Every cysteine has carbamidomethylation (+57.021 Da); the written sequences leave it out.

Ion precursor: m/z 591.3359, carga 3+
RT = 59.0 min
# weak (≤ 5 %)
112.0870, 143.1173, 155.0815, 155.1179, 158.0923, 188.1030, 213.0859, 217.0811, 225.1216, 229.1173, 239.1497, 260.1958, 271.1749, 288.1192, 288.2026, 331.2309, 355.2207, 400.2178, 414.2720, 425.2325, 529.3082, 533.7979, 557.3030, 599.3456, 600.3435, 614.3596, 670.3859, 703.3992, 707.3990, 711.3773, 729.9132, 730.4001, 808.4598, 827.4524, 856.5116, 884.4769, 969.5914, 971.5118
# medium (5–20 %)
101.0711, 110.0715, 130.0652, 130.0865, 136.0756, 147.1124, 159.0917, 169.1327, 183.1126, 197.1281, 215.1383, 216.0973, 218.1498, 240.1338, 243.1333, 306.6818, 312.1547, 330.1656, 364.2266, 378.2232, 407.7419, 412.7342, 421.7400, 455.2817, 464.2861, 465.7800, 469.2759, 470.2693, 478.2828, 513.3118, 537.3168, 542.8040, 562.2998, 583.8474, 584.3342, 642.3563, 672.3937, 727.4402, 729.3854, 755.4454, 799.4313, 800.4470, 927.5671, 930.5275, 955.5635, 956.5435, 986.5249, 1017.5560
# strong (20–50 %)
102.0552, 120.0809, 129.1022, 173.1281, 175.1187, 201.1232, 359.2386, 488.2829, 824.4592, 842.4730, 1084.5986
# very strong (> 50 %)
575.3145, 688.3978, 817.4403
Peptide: KRVEELSLELSEALR (0.99)
Modifications: none | Calculated monoisotopic mass: 1770.9840 Da | Error: +1.1 ppm | Share of listed intensity explained: 64% | Bonds covered: 11 of 14 | Protein's organism: Homo sapiens
Explained peaks:
175.1187,y(1) +R
288.2026,y(2) +L
359.2386,y(3) +A
488.2829,y(4) +E
575.3145,y(5) +S
688.3978,y(6) +L
817.4403,y(7) +E
930.5275,y(8) +L
1017.5560,y(9) +S
513.3118,b(4)
642.3563,b(5) +E
755.4454,b(6) +L
378.2232,b(6)^2
842.4730,b(7) +S
421.7400,b(7)^2
955.5635,b(8) +L
478.2828,b(8)^2
1084.5986,b(9) +E
542.8040,b(9)^2
599.3456,b(10)^2 +L
158.0923,y(1)-NH3
271.1749,y(2)-NH3
470.2693,y(4)-H2O
557.3030,y(5)-H2O
670.3859,y(6)-H2O
400.2178,y(7)-H2O^2
824.4592,b(7)-H2O
412.7342,b(7)-H2O^2
469.2759,b(8)-H2O^2
533.7979,b(9)-H2O^2
614.3596,a(5)
727.4402,a(6)
927.5671,a(8)
173.1281,int LS-CO
183.1126,int LS-H2O
201.1232,int LS
215.1383,int EL-CO
217.0811,int SE
225.1216,int EL-H2O
229.1173,int VE
243.1333,int EL
288.1192,int SEA
312.1547,int ELS-H2O
330.1656,int ELS
102.0552,immonium E
112.0870,immonium R-NH3

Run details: The sample analysed here came from Homo sapiens. The proteins had been digested by trypsin. Fragmentation by HCD.